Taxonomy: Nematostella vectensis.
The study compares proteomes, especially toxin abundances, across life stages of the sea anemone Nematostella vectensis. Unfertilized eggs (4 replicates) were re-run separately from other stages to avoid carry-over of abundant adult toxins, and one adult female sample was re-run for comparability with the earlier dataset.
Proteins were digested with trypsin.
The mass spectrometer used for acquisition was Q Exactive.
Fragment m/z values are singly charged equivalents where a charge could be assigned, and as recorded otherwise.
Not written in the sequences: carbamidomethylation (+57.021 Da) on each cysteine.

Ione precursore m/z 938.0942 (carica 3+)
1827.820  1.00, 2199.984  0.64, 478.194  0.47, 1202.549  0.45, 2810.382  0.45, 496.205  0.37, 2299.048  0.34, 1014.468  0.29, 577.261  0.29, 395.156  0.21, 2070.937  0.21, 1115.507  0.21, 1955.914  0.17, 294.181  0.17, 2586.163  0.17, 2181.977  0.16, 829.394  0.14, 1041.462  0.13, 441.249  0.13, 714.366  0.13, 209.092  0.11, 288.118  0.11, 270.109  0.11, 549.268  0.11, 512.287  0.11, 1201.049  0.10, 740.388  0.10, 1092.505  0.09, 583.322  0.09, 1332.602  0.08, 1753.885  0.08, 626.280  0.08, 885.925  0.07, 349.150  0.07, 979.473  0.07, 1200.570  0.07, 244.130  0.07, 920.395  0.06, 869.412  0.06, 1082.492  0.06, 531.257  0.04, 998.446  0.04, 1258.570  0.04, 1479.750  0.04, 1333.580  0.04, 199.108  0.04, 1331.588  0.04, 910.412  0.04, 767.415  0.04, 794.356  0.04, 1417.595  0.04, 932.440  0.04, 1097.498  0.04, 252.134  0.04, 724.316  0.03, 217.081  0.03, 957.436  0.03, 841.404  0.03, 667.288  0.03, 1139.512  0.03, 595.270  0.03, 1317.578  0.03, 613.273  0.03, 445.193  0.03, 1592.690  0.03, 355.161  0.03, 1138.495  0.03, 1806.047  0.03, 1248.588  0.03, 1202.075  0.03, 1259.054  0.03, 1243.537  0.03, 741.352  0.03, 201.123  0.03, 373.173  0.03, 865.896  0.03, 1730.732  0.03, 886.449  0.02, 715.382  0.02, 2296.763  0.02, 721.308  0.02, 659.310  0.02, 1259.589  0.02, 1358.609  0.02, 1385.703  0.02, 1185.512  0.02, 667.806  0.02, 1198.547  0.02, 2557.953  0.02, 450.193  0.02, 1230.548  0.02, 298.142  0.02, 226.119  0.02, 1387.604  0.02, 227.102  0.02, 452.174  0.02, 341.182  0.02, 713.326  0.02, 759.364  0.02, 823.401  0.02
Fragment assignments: 294.181 y2 +FK, 441.249 y3 +F, 512.287 y4 +A, 583.322 y5 +A, 714.366 y6 +M, 829.394 y7 +D, 1014.468 y9 +GQ, 1115.507 y10 +T, 1202.549 y11 +S, 1331.588 y12 +E, 865.896 y16²⁺, 1827.820 y17 +P, 1955.914 y18 +K, 2070.937 y19 +D, 2199.984 y20 +E, 2299.048 y21 +V, 2586.163 y24 +ADT, 227.102 b2 +EP, 298.142 b3 +A, 1082.492 b10, 1333.580 b25²⁺, 1097.498 y10-H2O, 1185.512 y11-NH3, 2181.977 y20-H2O, 209.092 b2-H2O, 395.156 b4-H2O, 496.205 b5-H2O, 595.270 b6-H2O, 724.316 b7-H2O, 1592.690 b15-H2O, 199.108 a2, 201.123 int. TV, 217.081 int. DT, 244.130 int. DK, 270.109 int. ADT-H2O, 288.118 int. ADT, 341.182 int. DKP, 355.161 int. EDK-H2O, 373.173 int. EDK, 445.193 int. DTVE, 626.280 int. PPSSQE
Candidates: {"EPADTVEDKPPSSQESTGQDMAAFFK": "very strong, 99%"}
PTMs: none
Matched intensity: 63%
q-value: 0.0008
Observed mass: 2811.261 Da
Stretches of unproven order: E1-P2, D4-T5, P11-Q14, G18-Q19